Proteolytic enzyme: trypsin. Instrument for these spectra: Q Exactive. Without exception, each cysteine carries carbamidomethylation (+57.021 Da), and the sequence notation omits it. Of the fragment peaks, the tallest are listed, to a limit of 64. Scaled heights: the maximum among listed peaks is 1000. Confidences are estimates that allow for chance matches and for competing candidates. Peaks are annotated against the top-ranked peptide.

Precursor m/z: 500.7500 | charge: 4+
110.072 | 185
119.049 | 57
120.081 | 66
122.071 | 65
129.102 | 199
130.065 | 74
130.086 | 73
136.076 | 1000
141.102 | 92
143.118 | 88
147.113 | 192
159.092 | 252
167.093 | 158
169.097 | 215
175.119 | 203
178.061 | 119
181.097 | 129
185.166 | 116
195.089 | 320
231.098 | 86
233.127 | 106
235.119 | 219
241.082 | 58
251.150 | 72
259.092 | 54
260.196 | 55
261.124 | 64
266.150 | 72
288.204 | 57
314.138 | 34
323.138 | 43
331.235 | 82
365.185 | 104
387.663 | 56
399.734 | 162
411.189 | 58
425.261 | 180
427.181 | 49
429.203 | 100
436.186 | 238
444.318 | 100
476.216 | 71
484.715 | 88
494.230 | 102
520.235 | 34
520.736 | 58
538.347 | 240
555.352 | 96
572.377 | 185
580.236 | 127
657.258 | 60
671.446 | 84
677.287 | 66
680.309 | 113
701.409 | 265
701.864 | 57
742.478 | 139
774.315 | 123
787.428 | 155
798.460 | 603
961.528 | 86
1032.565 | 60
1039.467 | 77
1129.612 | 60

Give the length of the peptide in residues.
17 residues long.

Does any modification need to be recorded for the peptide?
No modification to report.

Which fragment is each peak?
{"175.119": "y1", "288.204": "y2", "425.261": "y3", "538.347": "y4", "701.409": "y5", "798.460": "y6", "399.734": "y6 2+", "961.528": "y7", "1032.565": "y8", "1129.612": "y9", "195.089": "b2", "429.203": "b4", "323.138": "b6 2+", "774.315": "b7", "387.663": "b7 2+", "436.186": "b8 2+", "484.715": "b9 2+", "1039.467": "b10", "520.235": "b10 2+", "411.189": "b4-H2O", "314.138": "b6-H2O 2+", "427.181": "b8-H2O 2+", "167.093": "a2", "141.102": "internal-PA-CO", "169.097": "internal-PA", "231.098": "internal-EE-CO", "233.127": "internal-YP-CO", "235.119": "internal-HP", "241.082": "internal-EE-H2O", "251.150": "internal-LH", "259.092": "internal-EE", "261.124": "internal-YP", "266.150": "internal-PPA", "580.236": "internal-PHSEE", "677.287": "internal-PHSEEP", "110.072": "H immonium", "136.076": "Y immonium"}

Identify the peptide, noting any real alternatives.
{"GHPHSEEPPAYPYLHIR": "99%"}